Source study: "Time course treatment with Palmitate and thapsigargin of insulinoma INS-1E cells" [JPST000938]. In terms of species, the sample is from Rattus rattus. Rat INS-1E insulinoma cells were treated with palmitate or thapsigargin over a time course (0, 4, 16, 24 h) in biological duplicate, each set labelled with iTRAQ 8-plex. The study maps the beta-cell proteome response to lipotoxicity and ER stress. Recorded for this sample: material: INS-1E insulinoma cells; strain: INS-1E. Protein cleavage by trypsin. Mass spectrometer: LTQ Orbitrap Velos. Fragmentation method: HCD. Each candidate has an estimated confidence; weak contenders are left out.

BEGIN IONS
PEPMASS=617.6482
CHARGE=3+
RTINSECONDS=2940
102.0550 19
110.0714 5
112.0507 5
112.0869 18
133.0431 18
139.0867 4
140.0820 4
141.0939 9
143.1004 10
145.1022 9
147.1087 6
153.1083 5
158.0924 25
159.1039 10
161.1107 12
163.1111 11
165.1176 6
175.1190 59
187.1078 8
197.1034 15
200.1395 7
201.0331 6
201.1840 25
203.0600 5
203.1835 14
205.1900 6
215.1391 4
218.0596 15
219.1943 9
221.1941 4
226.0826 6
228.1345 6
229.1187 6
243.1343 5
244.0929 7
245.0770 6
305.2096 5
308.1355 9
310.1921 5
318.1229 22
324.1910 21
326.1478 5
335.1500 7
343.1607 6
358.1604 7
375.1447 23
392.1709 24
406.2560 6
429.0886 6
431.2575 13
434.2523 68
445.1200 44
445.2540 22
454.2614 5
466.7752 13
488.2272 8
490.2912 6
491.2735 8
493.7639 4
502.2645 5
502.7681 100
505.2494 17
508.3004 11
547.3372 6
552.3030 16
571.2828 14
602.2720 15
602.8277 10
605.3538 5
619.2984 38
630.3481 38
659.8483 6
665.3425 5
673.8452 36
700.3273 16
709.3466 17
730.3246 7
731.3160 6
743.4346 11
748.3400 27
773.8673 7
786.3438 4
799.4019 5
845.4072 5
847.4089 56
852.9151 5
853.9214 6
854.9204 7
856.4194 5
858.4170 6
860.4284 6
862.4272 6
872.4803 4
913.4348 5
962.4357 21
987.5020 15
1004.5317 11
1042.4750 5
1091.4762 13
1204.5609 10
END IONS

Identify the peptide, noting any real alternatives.
(itraq8)-EGRLEDVENLGC(cam)R (prob. 0.99)

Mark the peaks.
102.06	imm E
112.09	imm R-NH3
133.04	imm C(cam)
158.09	y1-NH3
175.12	y1
200.14	NL-CO internal
215.14	LE-CO internal
218.06	GC(cam) internal
226.08	EN-H2O internal
228.13	NL internal
229.12	VE internal
243.13	LE internal
244.09	EN internal
245.08	ED internal
305.21	cleaved tag
318.12	y2-NH3
324.19	b3++
335.15	y2
343.16	VEN internal
358.16	LED internal
375.14	y3-NH3
392.17	y3
406.26	a1
434.25	b1
445.25	b5++
488.23	y4-NH3
491.27	b2
493.76	b6-H2O++
502.77	b6++
505.25	y4
552.30	b7++
602.27	y5-NH3
619.30	y5
630.35	b3-NH3
673.85	b9++
709.35	y12++
730.32	y6-H2O
731.32	y6-NH3
743.43	b4-NH3
748.34	y6
847.41	y7
872.48	b5-NH3
962.44	y8
987.50	b6-NH3
1004.53	b6
1091.48	y9
1204.56	y10

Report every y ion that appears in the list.
y1, y2, y3, y4, y5, y6, y7, y8, y9, y10 and y12.

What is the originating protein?
Anaphase promoting complex subunit 7 (Anapc7, D3ZIT4, Rattus norvegicus), residues 351 to 363.

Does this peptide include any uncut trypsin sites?
The enzyme failed to cut after R3, giving a count of 1.

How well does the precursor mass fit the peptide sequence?
Calculated m/z: 617.6492; error: -1.7 ppm.